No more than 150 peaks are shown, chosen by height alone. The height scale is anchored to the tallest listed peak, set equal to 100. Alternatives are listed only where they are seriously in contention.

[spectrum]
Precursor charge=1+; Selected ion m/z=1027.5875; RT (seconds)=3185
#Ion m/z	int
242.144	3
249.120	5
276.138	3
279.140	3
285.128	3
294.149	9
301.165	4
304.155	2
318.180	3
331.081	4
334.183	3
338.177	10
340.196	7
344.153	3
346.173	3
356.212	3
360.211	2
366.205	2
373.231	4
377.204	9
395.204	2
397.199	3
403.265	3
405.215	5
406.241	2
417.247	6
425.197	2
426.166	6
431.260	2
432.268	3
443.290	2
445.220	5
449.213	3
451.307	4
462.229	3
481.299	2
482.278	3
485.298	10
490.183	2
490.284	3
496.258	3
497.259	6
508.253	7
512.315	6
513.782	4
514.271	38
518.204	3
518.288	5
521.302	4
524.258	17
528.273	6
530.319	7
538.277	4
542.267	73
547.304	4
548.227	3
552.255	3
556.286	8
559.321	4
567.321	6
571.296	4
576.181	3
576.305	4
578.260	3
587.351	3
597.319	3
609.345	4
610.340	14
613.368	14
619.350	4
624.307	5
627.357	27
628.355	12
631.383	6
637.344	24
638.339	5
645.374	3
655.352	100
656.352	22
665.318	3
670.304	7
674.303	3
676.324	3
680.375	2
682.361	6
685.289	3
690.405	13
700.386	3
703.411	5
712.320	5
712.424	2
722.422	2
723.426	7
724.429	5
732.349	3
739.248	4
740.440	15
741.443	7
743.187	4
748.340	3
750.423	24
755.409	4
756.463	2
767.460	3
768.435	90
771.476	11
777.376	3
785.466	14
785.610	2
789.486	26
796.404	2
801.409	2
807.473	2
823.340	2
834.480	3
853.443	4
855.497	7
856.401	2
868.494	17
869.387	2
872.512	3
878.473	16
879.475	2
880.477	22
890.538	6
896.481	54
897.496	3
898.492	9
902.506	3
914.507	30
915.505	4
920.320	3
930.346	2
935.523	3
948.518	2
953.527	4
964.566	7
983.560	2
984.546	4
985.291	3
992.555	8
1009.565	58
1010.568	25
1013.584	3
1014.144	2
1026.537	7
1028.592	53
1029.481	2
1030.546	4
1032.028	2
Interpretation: HTVGFILQL
Confidence in the match: secure, 99%
Mods: none
Molecular formula: C49H78N12O12
Mass error: -5.8 ppm
Bond coverage: 8 of 8
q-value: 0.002
Protein match: Nucleoporin NUP188 (NUP188, Q5SRE5)
Protein positions: 1451-1459
Measured neutral mass: 1026.580 Da
Order taken from the database: none
Assigned peaks: y3 = 373.231, y6 = 690.405, y7 = 789.486, y8 = 890.538, b3 = 338.177, b4 = 395.204, b5 = 542.267, b6 = 655.352, b7 = 768.435, b8 = 896.481, y2-H2O = 242.144, y8-H2O = 872.512, b4-H2O = 377.204, b5-H2O = 524.258, b6-H2O = 637.344, b7-H2O = 750.423, b8-H2O = 878.473, a5 = 514.271, a6 = 627.357, a7 = 740.440, a8 = 868.494, precursor-H2O = 1009.565, GFI internal = 318.180, TVGF internal = 405.215, VGFI internal = 417.247, GFIL internal = 431.260, a6 13C = 628.355, b6-H2O 13C = 638.339, b6 13C = 656.352, a7 13C = 741.443, b8-H2O 13C = 879.475, b8 13C = 897.496, precursor-H2O 13C = 1010.568

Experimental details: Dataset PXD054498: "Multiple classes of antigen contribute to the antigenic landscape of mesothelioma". Material from Homo sapiens was analysed. The sample: material: pleural effusion cells; clinical group: epithelioid malignant pleural mesothelioma; extract: HLA class I peptides (W6/32 immunoprecipitation). No protease step here; the peptides were measured undigested. Instrument: Bruker Daltonics timsTOF series.